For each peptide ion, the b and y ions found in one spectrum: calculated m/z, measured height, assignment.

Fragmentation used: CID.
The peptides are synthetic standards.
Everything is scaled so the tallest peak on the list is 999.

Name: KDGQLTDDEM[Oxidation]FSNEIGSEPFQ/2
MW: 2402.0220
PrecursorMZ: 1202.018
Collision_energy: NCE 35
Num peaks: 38
391.198 609 y3
429.209 10 b4
520.240 60 y4
542.293 60 b5
607.272 30 y5
643.341 70 b6
648.774 10 b11++
664.294 280 y6
692.290 10 b12++
758.368 140 b7
777.378 230 y7
813.833 10 b14++
870.375 30 b15++
873.395 210 b8
898.886 20 b16++
906.420 100 y8
942.402 40 b17++
1002.437 170 b9
1006.923 100 b18++
1020.463 90 y9
1055.449 150 b19++
1107.495 140 y10
1128.984 410 b20++
1149.473 230 b10
1254.564 90 y11
1296.541 320 b11
1383.573 180 b12
1401.599 80 y12
1497.616 160 b13
1530.642 60 y13
1626.659 290 b14
1645.669 50 y14
1739.743 999 b15
1760.696 30 y15
1796.764 150 b16
1861.743 70 y16
1883.796 190 b17
1974.827 30 y17

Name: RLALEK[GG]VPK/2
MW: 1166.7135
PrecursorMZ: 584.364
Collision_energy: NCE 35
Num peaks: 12
244.166 350 y2
341.230 20 b3
343.234 30 y3
413.251 20 b6++
454.314 100 b4
462.785 30 b7++
511.311 70 b8++
714.414 10 y5
825.494 90 b6
898.536 10 y7
924.562 999 b7
1011.620 20 y8

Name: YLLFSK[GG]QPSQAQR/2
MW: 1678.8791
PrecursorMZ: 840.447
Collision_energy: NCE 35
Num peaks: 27
277.155 50 b2
303.178 20 y2
374.215 80 y3
390.239 50 b3
502.273 50 y4
528.781 20 y8++
537.307 30 b4
572.297 40 y9++
589.305 60 y5
624.339 30 b5
645.831 230 y10++
686.358 999 y6
702.373 240 y11++
753.391 20 b12++
758.915 20 y12++
814.417 300 y7
866.477 120 b6
994.536 400 b7
1056.554 160 y8
1091.588 20 b8
1143.587 200 y9
1178.620 20 b9
1290.655 80 y10
1306.679 50 b10
1377.716 30 b11
1403.739 20 y11
1505.775 40 b12

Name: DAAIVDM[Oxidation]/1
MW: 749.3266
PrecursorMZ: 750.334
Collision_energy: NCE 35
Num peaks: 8
258.108 220 b3
281.080 170 y2
371.193 659 b4
380.149 839 y3
470.261 999 b5
493.233 330 y4
564.270 250 y5
585.288 400 b6

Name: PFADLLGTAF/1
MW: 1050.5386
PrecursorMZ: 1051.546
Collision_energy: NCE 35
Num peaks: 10
316.166 73 b3
395.193 24 y4
431.193 779 b4
508.277 49 y5
544.277 390 b5
621.361 97 y6
657.361 804 b6
714.382 292 b7
815.430 463 b8
886.467 999 b9

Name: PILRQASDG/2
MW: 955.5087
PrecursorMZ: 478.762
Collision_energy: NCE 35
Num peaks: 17
191.066 80 y2
211.144 210 b2
240.668 10 b4++
278.098 60 y3
304.698 20 b5++
324.228 40 b3
340.216 80 b6++
349.135 30 y4
383.732 100 b7++
430.235 10 y8++
441.246 999 b8++
608.388 60 b5
633.295 140 y6
679.425 240 b6
746.379 689 y7
766.457 160 b7
859.463 70 y8

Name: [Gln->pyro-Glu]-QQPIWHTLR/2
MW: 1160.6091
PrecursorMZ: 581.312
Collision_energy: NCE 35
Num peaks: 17
175.119 30 y1
240.098 40 b2
288.203 50 y2
337.151 130 b3
356.698 60 y5++
389.251 240 y3
413.240 10 y6++
450.235 230 b4
461.767 999 y7++
526.310 779 y4
636.314 180 b5
712.389 739 y5
773.373 130 b6
825.473 50 y6
874.421 50 b7
922.526 120 y7
987.505 50 b8

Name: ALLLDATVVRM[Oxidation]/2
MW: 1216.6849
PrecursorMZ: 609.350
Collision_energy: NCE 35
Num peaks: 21
185.128 50 b2
298.213 350 b3
322.154 569 y2
404.205 20 y7++
411.297 200 b4
421.223 949 y3
460.747 110 y8++
517.289 300 y9++
520.291 509 y4
526.324 390 b5
573.831 120 y10++
597.361 210 b6
621.339 490 y5
692.376 390 y6
698.408 260 b7
797.477 320 b8
807.403 999 y7
896.545 410 b9
920.487 460 y8
1033.571 130 y9
1052.646 709 b10

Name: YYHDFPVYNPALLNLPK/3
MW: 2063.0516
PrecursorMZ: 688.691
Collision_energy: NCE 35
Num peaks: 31
244.166 90 y2
357.250 40 y3
412.174 40 b6++
433.279 769 y8++
461.708 60 b7++
471.293 170 y4
490.300 240 y9++
543.240 130 b8++
571.832 100 y10++
579.220 20 b4
584.377 320 y5
600.261 380 b9++
621.366 10 y11++
648.788 70 b10++
697.461 310 y6
726.288 90 b5
740.848 280 b12++
743.427 10 y13++
768.498 150 y7
797.390 200 b13++
823.341 70 b6
854.412 50 b14++
865.551 999 y8
869.470 10 y15++
910.954 400 b15++
922.409 290 b7
951.001 20 y16++
979.594 120 y9
1085.473 170 b8
1142.657 40 y10
1199.516 200 b9

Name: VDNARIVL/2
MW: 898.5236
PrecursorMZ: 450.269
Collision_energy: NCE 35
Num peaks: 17
132.102 80 y1
215.103 140 b2
231.170 100 y2
329.146 40 b3
335.188 150 b6++
343.221 30 y6++
344.254 30 y3
384.722 999 b7++
400.183 50 b4
400.735 20 y7++
500.355 70 y4
556.284 70 b5
571.393 60 y5
669.368 320 b6
685.436 290 y6
768.436 569 b7
800.462 70 y7

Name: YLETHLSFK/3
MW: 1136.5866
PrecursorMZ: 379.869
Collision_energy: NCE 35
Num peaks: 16
147.113 170 y1
147.594 20 y2++
277.155 230 b2
294.181 220 y2
316.182 110 y5++
322.656 80 b5++
366.706 190 y6++
406.197 20 b3
422.714 999 b7++
431.227 859 y7++
487.769 470 y8++
494.297 60 y4
496.248 230 b8++
631.356 40 y5
644.304 60 b5
732.404 10 y6

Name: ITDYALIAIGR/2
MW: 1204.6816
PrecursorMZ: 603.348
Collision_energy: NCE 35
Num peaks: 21
175.119 20 y1
215.139 100 b2
232.140 290 y2
330.166 60 b3
345.224 599 y3
416.262 999 y4
493.229 130 b4
496.282 20 y9++
529.346 589 y5
546.806 90 y10++
564.266 340 b5
642.430 539 y6
677.350 509 b6
713.467 360 y7
790.435 649 b7
861.472 529 b8
876.530 180 y8
974.556 400 b9
991.557 519 y9
1031.577 80 b10
1092.605 60 y10